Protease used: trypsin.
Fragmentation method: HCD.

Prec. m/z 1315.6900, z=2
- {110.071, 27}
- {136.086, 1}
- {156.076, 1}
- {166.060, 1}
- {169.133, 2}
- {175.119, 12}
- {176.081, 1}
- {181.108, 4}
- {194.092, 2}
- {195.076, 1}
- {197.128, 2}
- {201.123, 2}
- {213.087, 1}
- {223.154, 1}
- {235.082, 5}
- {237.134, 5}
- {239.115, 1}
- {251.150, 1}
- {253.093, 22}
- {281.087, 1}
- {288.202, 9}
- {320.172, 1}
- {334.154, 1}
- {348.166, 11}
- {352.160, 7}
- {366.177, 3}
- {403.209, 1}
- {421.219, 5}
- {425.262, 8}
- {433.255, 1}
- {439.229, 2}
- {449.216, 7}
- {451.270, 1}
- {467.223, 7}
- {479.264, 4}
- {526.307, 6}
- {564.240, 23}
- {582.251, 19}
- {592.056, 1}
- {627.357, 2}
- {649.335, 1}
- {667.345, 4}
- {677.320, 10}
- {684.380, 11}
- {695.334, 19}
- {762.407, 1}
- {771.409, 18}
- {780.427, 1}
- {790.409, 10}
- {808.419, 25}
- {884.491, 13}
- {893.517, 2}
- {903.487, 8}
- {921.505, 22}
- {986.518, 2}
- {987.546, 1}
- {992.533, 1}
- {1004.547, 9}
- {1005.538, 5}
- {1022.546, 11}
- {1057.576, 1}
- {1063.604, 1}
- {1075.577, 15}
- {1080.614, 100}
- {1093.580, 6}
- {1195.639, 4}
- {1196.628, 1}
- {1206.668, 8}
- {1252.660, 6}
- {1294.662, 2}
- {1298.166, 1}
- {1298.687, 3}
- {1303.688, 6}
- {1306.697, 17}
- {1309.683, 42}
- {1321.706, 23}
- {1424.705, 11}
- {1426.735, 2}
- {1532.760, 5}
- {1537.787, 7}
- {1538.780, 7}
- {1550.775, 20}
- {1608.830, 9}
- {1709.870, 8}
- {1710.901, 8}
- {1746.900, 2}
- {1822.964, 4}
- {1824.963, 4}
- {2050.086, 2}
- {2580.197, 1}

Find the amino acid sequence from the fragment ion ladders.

With a charge of 2+, the precursor at m/z 1315.6900 amounts to 2629.365 Da as a neutral molecule.

y-ion series, C-terminus onward, starting at 19.018 (water plus a proton):
y1 175.119: +156.101 = R
y2 288.202: +113.083 = L/I
y3 425.262: +137.060 = H
y4 526.307: +101.045 = T
y5 627.357: +101.050 = T
y6 684.380: +57.023 = G
y7 771.409: +87.029 = S
y8 884.491: +113.082 = L/I
y10 1080.614: +196.123 = a gap that could be P + V
y11 1195.639: +115.025 = D
y12 1252.660: +57.021 = G
y13 1309.683: +57.023 = G
y14 1424.705: +115.022 = D
y15 1537.787: +113.082 = L/I
y16 1608.830: +71.043 = A
y17 1709.870: +101.040 = T
y18 1822.964: +113.094 = L/I
Difference between MH+ and the last y ion: 807.41 = an unassigned stretch

The b series goes from the N-terminus, and its starting value is a proton (1.007):
b? 467.223: +466.216 = an unassigned stretch
b? 582.251: +115.028 = D
b? 695.334: +113.083 = L/I
b? 808.419: +113.085 = L/I
b? 921.505: +113.086 = L/I
b? 1022.546: +101.041 = T
b? 1093.580: +71.034 = A
b? 1206.668: +113.088 = L/I
b? 1321.706: +115.038 = D
b? 1550.775: +229.069 = a gap that could be D + N
b? 1746.900: +196.125 = a gap that could be P + V

So far the sequence reads <gap 466.216>DLLLTALDGGD<gap 196.125>LSGTTHLR, with masses in place of the unread parts. I and L are not distinguished.

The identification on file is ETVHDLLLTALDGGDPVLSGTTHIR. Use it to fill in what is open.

ETVH weighs 466.218, for the gap of 466.216.
PV weighs 196.121, for the gap of 196.125.
Calculated mass 2629.371 Da; observed 2629.365 Da.

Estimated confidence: 99%
Peak labels: 110.071 -> imm. H | 169.133 -> int(PV-CO) | 175.119 -> y1 | 197.128 -> int(PV) | 201.123 -> int(TV) | 213.087 -> b2-H2O | 223.154 -> int(HI-CO) | 237.134 -> int(VH) | 239.115 -> int(TH) | 251.150 -> int(HI) | 253.093 -> int(HD) | 288.202 -> y2 | 352.160 -> int(VHD) | 366.177 -> int(HDL) | 425.262 -> y3 | 439.229 -> a4 | 449.216 -> b4-H2O | 467.223 -> b4 | 479.264 -> int(HDLL) | 526.307 -> y4 | 564.240 -> b5-H2O | 582.251 -> b5 | 627.357 -> y5 | 667.345 -> y6-NH3 | 677.320 -> b6-H2O | 684.380 -> y6 | 695.334 -> b6 | 771.409 -> y7 | 780.427 -> a7 | 790.409 -> b7-H2O | 808.419 -> b7 | 884.491 -> y8 | 903.487 -> b8-H2O | 921.505 -> b8 | 1004.547 -> b9-H2O | 1022.546 -> b9 | 1075.577 -> b10-H2O | 1080.614 -> y10 | 1093.580 -> b10 | 1195.639 -> y11 | 1206.668 -> b11 | 1252.660 -> y12 | 1303.688 -> b12-H2O | 1306.697 -> precursor-H2O++ | 1309.683 -> y13 | 1321.706 -> b12 | 1424.705 -> y14 | 1532.760 -> b15-H2O | 1537.787 -> y15 | 1538.780 -> y15 M+1 | 1550.775 -> b15 | 1608.830 -> y16 | 1709.870 -> y17 | 1746.900 -> b17 | 1822.964 -> y18